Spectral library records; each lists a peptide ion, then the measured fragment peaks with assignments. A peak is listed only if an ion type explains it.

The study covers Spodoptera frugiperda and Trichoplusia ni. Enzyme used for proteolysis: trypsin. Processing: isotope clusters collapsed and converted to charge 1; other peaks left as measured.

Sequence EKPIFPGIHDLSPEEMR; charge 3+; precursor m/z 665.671
110.07	38	immonium H
120.08	32	immonium F
175.12	22	y1
240.13	58	b2-H2O
268.17	6	internal PGI
302.15	8	internal FPG
306.16	24	y2
358.21	14	internal PIF
405.22	7	internal PGIH
435.20	6	y3
520.25	11	internal PGIHD
661.30	23	y5
748.33	26	y6
861.41	32	y7
976.44	35	y8
1113.50	29	y9
1283.61	8	y11
1362.64	7	y12-H2O
1380.66	100	y12
1509.71	6	y13-H2O
1527.73	42	y13
ID confidence: very high, 98%

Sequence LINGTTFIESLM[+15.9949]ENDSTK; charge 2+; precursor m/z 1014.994
120.08	28	immonium F
129.10	18	y1-H2O
130.09	11	y1-NH3
147.11	20	y1
172.07	19	internal NG
199.18	100	a2
215.14	8	internal IE-CO
227.18	38	b2
228.13	13	internal IN
233.16	7	internal FI-CO
243.13	7	internal IE
248.16	8	y2
249.12	12	internal TF
255.11	29	internal NGT-H2O
261.16	13	internal FI
273.12	17	internal NGT
285.16	13	internal ING
335.19	24	y3
341.22	14	b3
450.22	27	y4
504.21	9	internal LM[+15.9949]EN
564.26	34	y5
693.30	28	y6
729.39	11	b7-H2O
776.34	30	y7-CH4SO
840.34	22	y7
953.43	11	y8
976.46	39	y9-CH4SO
1040.45	30	y9
1105.50	48	y10-CH4SO
1151.49	15	y10-H2O
1169.50	46	y10
1218.58	38	y11-CH4SO
1282.58	32	y11
1365.65	30	y12-CH4SO
1466.70	27	y13-CH4SO
ID confidence: very high, 99%

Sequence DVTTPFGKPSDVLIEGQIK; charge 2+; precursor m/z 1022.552
120.08	9	immonium F
129.10	31	y1-H2O
130.09	9	y1-NH3
147.11	17	y1
157.10	4	internal PS-CO
185.09	28	internal PS
186.09	11	internal GQ
186.12	23	internal GK
187.11	32	a2
203.10	5	internal TT
215.10	33	b2
217.13	24	internal PF-CO
243.13	6	internal IE
245.13	24	internal PF
260.20	19	y2
297.12	5	internal EGQ-H2O
298.14	35	b3-H2O
300.12	6	internal PSD
302.15	22	internal PFG
315.13	7	internal EGQ
316.15	19	b3
333.19	8	internal FGK
346.18	4	internal TPF
399.19	41	b4-H2O
430.24	56	internal PFGK
445.28	29	y4
512.27	11	internal PSDVL
574.32	24	y5
687.40	12	y6
800.49	9	y7
828.43	10	b8-H2O
899.56	11	y8
1101.61	5	y10
1145.55	9	b11
1180.65	7	y11-H2O
1198.67	100	y11
1244.61	10	b12
1326.76	6	y12
1357.70	9	b13
1383.78	20	y13
1470.78	6	b14
1530.85	7	y14
1627.90	63	y15
1728.95	8	y16
2044.10	27	precursor
ID confidence: very high, 99%

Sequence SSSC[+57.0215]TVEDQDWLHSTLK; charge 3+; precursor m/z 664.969
110.07	54	immonium H
129.10	73	y1-H2O
130.09	49	y1-NH3
133.04	57	immonium C(cam)
147.08	99	a2
147.11	86	y1
157.06	49	b2-H2O
159.09	43	immonium W
173.13	87	internal TV-CO
175.07	70	b2
183.11	20	internal TV-H2O
201.12	50	internal TV
229.12	28	internal VE
244.09	53	b3-H2O
248.07	30	internal SC[+57.0215]
260.20	21	y2
331.11	22	internal SC[+57.0215]T-H2O
349.12	15	internal SC[+57.0215]T
359.12	15	internal DQD
361.25	16	y3
448.28	54	y4
567.33	18	y5-H2O
585.34	100	y5
698.42	47	y6
884.50	41	y7
999.53	30	y8
1110.56	43	y9-NH3
1127.59	15	y9
1242.62	29	y10
1353.64	36	y11-H2O
1371.66	37	y11
ID confidence: very high, 99%